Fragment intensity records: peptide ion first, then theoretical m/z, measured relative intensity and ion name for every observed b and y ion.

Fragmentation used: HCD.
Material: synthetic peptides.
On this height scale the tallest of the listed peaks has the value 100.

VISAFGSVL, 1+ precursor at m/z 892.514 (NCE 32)
132.10; 3.2 y1
213.16; 100.0 b2
231.17; 24.2 y2
300.19; 77.4 b3
371.23; 67.7 b4
518.30; 33.9 b5
522.29; 35.5 y5
575.32; 24.2 b6
593.33; 6.5 y6
662.35; 30.6 b7
680.36; 6.5 y7
761.42; 8.1 b8

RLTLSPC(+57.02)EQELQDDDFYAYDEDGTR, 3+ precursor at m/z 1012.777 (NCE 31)
175.12; 15.0 y1
270.19; 7.0 b2
276.17; 3.0 y2
333.19; 79.0 y3
371.24; 7.0 b3
448.22; 19.0 y4
479.24; 3.0 b8(2+)
484.32; 34.0 b4
543.27; 5.0 b9(2+)
571.36; 100.0 b5
577.26; 42.0 y5
607.80; 23.0 b10(2+)
664.34; 2.0 b11(2+)
692.28; 47.0 y6
728.37; 3.0 b12(2+)
828.44; 22.0 b7
855.35; 69.0 y7
900.91; 3.0 b15(2+)
926.39; 96.0 y8
957.48; 35.0 b8
1085.54; 25.0 b9
1089.45; 62.0 y9
1214.58; 55.0 b10
1236.52; 26.0 y10
1327.67; 28.0 b11
1351.54; 14.0 y11
1455.73; 8.0 b12
1466.57; 16.0 y12
1570.75; 2.0 b13
1581.60; 20.0 y13
1709.66; 7.0 y14
1800.81; 4.0 b15
1822.74; 4.0 y15

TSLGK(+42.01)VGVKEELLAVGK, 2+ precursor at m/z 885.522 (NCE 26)
147.11; 12.0 y1
204.13; 70.0 y2
303.20; 53.0 y3
374.24; 40.0 y4
487.32; 12.0 y5
529.30; 29.0 b5
585.82; 4.0 b11(2+)
628.37; 31.0 b6
642.36; 14.0 b12(2+)
685.39; 13.0 b7
698.91; 21.0 b13(2+)
706.43; 19.0 y13(2+)
734.42; 40.0 b14(2+)
734.94; 56.0 y14(2+)
784.46; 30.0 b8
791.48; 71.0 y15(2+)
835.00; 11.0 y16(2+)
858.49; 16.0 y8
986.59; 39.0 y9
1041.59; 5.0 b10
1085.66; 6.0 y10
1142.68; 100.0 y11
1170.64; 18.0 b11
1241.75; 57.0 y12
1283.72; 14.0 b12
1396.80; 23.0 b13
1467.84; 24.0 b14
1468.87; 13.0 y14
1566.91; 41.0 b15
1623.93; 6.0 b16

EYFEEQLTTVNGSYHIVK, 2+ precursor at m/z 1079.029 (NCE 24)
147.11; 9.0 y1
246.18; 13.0 y2
293.11; 21.0 b2
359.27; 12.0 y3
440.18; 12.0 b3
496.32; 14.0 y4
569.22; 16.0 b4
659.39; 11.0 y5
698.27; 17.0 b5
803.44; 13.0 y7
826.33; 24.0 b6
859.44; 16.0 y15(2+)
917.48; 81.0 y8
932.98; 21.0 y16(2+)
939.41; 31.0 b7
1005.98; 10.0 b17(2+)
1016.55; 33.0 y9
1040.46; 20.0 b8
1117.60; 65.0 y10
1218.65; 100.0 y11
1331.73; 37.0 y12
1459.79; 22.0 y13
1588.83; 16.0 y14
1911.88; 9.0 b16

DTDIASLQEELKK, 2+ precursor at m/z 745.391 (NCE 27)
147.11; 9.0 y1
217.08; 12.0 b2
275.21; 8.0 y2
332.11; 76.0 b3
388.29; 7.0 y3
445.19; 30.0 b4
487.78; 3.0 y8(2+)
516.23; 16.0 b5
517.33; 7.0 y4
523.30; 9.0 y9(2+)
579.84; 23.0 y10(2+)
603.26; 5.0 b6
637.35; 20.0 y11(2+)
646.38; 10.0 y5
687.88; 14.0 y12(2+)
716.35; 2.0 b7
774.44; 18.0 y6
844.40; 2.0 b8
887.52; 18.0 y7
973.45; 2.0 b9
974.55; 69.0 y8
1045.59; 100.0 y9
1102.49; 3.0 b10
1158.67; 10.0 y10
1215.57; 2.0 b11
1273.70; 10.0 y11

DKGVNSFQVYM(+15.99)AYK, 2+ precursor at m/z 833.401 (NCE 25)
147.11; 41.0 y1
244.13; 63.0 b2
301.15; 24.0 b3
310.18; 52.0 y2
381.21; 43.0 y3
400.22; 76.0 b4
514.26; 21.0 b5
528.25; 36.0 y4
601.29; 19.0 b6
643.30; 27.0 b11(2+)
678.82; 13.0 b12(2+)
691.31; 71.0 y5
748.36; 26.0 b7
775.89; 98.0 y13(2+)
790.38; 49.0 y6
876.42; 25.0 b8
918.44; 65.0 y7
975.49; 41.0 b9
1065.51; 47.0 y8
1138.55; 17.0 b10
1152.54; 55.0 y9
1266.58; 100.0 y10
1285.59; 15.0 b11
1356.63; 14.0 b12
1365.65; 19.0 y11
1422.67; 47.0 y12
1519.69; 11.0 b13

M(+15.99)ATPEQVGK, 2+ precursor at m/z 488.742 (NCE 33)
147.11; 11.0 y1
204.13; 24.0 y2
219.08; 69.0 b2
303.20; 15.0 y3
320.13; 15.0 b3
329.18; 17.0 y6(2+)
379.71; 3.0 y7(2+)
431.26; 12.0 y4
560.30; 8.0 y5
657.36; 100.0 y6
758.40; 32.0 y7
829.44; 10.0 y8

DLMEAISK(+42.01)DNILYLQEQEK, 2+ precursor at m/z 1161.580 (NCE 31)
147.11; 6.0 y1
229.12; 62.0 b2
276.16; 13.0 y2
360.16; 37.0 b3
404.21; 21.0 y3
489.20; 46.0 b4
533.26; 50.0 y4
560.24; 100.0 b5
661.32; 65.0 y5
673.32; 24.0 b6
760.35; 3.0 b7
774.40; 93.0 y6
831.43; 2.0 b14(2+)
895.46; 3.0 b15(2+)
930.46; 3.0 b8
937.46; 97.0 y7
1045.49; 3.0 b9
1050.55; 66.0 y8
1159.53; 2.0 b10
1163.63; 11.0 y9
1272.61; 13.0 b11
1277.67; 23.0 y10
1392.70; 34.0 y11
1562.81; 15.0 y12
1649.84; 47.0 y13
1762.92; 9.0 y14

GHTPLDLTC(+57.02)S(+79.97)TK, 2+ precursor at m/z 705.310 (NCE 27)
147.11; 6.0 y1
195.09; 82.0 b2
248.16; 6.0 y2
296.14; 100.0 b3
557.75; 5.0 y9(2+)
608.27; 12.0 y10(2+)
621.30; 5.0 b6
676.24; 4.0 y5
789.32; 7.0 y6
904.35; 9.0 y7
1114.48; 87.0 y9
1215.53; 25.0 y10

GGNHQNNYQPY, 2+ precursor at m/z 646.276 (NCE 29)
182.08; 5.0 y1
279.13; 100.0 y2
361.65; 2.0 b7(2+)
366.15; 1.0 b4
443.18; 4.0 b8(2+)
494.21; 4.0 b5
507.21; 4.0 b9(2+)
608.25; 1.0 b6
722.30; 6.0 b7
885.36; 15.0 b8
1013.42; 61.0 b9

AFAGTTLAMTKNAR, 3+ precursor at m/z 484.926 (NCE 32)
175.12; 9.1 y1
219.11; 63.6 b2
246.16; 3.6 y2
290.15; 5.5 b3
360.20; 10.9 y3
360.69; 5.5 y6(2+)
396.21; 18.2 y7(2+)
452.76; 20.0 y8(2+)
488.29; 16.4 y4
503.28; 27.3 y9(2+)
553.80; 14.6 y10(2+)
582.31; 49.1 y11(2+)
589.34; 40.0 y5
617.83; 76.4 y12(2+)
691.37; 3.6 y13(2+)
720.38; 61.8 y6
791.42; 100.0 y7
904.50; 29.1 y8
1005.55; 12.7 y9

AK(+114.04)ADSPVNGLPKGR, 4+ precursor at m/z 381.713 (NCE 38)
153.10; 4.0 y4(3+)
175.12; 28.0 y1
229.15; 14.0 y4(2+)
232.14; 15.0 y2
314.18; 8.0 b2
360.24; 13.0 y3
371.22; 6.0 y7(2+)
385.22; 5.0 b3
420.76; 4.0 y8(2+)
457.29; 100.0 y4
469.28; 3.0 y9(2+)
500.25; 3.0 b4
570.37; 6.0 y5
587.28; 9.0 b5
627.39; 26.0 y6
741.44; 49.0 y7
840.51; 10.0 y8